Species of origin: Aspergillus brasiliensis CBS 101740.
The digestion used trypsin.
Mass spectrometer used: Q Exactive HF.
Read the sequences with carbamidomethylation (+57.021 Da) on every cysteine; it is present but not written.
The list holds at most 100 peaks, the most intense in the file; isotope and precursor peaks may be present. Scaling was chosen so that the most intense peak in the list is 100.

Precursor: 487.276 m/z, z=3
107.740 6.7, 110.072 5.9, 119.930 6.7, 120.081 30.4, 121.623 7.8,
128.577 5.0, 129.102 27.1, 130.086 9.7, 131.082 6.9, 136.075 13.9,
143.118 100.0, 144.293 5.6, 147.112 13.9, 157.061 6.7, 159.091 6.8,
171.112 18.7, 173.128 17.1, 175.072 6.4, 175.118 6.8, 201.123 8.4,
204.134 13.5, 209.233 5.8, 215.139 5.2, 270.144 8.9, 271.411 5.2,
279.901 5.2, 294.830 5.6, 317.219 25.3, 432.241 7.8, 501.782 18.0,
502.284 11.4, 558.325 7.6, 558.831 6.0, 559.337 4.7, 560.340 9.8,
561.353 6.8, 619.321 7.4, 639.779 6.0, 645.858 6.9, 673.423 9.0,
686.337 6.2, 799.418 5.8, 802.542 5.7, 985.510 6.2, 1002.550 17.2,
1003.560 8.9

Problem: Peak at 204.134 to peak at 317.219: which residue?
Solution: gap=113.085; residue=leucine or isoleucine (L/I); residue mass=113.084

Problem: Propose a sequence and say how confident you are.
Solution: GLSSISNQIKDLGK (confidence 0.99)

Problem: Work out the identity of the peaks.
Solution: {"147.112": "y1", "204.134": "y2", "317.219": "y3", "432.241": "y4", "560.340": "y5", "673.423": "y6", "1002.550": "y9", "501.782": "y9++", "558.325": "y10++", "171.112": "b2", "129.102": "y1-H2O", "130.086": "y1-NH3", "143.118": "a2", "157.061": "SS-H2O internal", "173.128": "LS-CO internal", "175.072": "SS internal", "201.123": "LS internal", "502.284": "y9++ iso1", "558.831": "y10++ iso1", "559.337": "y10++ iso2", "1003.560": "y9 iso1"}

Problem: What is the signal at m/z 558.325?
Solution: The peak at m/z 558.325 belongs to y10++, i.e. the last 10 residues (ISNQIKDLGK), charge 2+.

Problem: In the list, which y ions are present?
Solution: y1, y2, y3, y4, y5, y6, y9 and y10.

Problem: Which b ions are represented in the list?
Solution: b2.